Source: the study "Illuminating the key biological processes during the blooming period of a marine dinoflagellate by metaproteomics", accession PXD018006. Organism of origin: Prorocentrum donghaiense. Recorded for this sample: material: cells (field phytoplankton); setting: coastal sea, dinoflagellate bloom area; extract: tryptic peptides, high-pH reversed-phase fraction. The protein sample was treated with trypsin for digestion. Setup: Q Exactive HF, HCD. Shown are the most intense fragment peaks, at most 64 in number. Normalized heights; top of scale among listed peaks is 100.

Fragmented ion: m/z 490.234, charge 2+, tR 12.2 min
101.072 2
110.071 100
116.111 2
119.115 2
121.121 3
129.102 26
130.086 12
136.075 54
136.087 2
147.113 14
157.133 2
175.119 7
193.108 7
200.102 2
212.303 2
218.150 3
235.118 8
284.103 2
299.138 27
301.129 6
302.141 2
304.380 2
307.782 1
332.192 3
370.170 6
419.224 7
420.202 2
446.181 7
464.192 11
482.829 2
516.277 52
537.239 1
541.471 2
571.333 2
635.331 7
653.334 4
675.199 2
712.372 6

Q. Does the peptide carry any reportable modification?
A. Negative.

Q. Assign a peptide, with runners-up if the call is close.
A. YYHPSNAK
Estimated probability: 0.99

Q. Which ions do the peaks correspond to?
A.
y1 147.113
y2 218.150
y3 332.192
y4 419.224
y5 516.277
y6 653.334
b3 464.192
y1-H2O 129.102
y1-NH3 130.086
y6-H2O 635.331
b3-H2O 446.181
a2 299.138
internal-HP 235.118
internal-YH 301.129
internal-PSNA 370.170
immonium H 110.071
immonium Y 136.075

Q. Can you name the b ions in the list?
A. b3.

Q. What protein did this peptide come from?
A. Peptidase M16C associated domain-containing protein (PCOR1329_LOCUS52407, A0ABN9UWP6, Prorocentrum cordatum), residues 181 to 188.

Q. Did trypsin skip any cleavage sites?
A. Zero.